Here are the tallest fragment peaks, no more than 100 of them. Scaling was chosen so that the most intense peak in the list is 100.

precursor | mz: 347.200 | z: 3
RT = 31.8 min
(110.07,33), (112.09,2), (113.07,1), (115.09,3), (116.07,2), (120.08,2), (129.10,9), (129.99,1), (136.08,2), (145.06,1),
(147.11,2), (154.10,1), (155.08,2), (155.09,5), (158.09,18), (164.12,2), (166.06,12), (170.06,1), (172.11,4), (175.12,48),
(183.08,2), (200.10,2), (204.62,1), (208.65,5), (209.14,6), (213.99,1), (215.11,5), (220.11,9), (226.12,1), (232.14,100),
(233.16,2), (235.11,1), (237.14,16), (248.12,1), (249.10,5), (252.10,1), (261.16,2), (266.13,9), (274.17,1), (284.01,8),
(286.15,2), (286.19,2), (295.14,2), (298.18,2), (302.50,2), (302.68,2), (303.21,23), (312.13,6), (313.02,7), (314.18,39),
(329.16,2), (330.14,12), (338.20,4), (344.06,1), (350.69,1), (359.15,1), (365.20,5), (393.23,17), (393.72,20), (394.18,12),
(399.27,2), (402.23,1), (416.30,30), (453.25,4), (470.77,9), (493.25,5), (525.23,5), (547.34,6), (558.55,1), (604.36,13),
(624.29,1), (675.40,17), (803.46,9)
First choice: VHQAGMLKR [99%]
Elemental formula: C44H78N16O11S; Intensity explained: 56%; From protein: Actin-related protein 2/3 complex subunit 2 (ARPC2, O15144); Protein's organism: Homo sapiens; Order not fixed by the main ion series: none
Matched peaks: 110.07 imm(H) | 112.09 imm(R-NH3) | 158.09 y1-NH3 | 172.11 internal QA-CO | 175.12 y1 | 200.10 internal QA | 208.65 y3++ | 209.14 a2 | 237.14 b2 | 266.13 internal HQ | 274.17 y4++ | 286.19 y2-NH3 | 302.68 y5++ | 303.21 y2 | 314.18 y8+++ | 338.20 y6++ | 365.20 b3 | 393.72 y7-NH3++ | 399.27 y3-NH3 | 402.23 y7++ | 416.30 y3 | 470.77 y8++ | 493.25 b5 | 547.34 y4 | 604.36 y5 | 624.29 b6 | 675.40 y6 | 803.46 y7

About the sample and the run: Organism(s): Homo sapiens. The spectra were recorded with HCD fragmentation.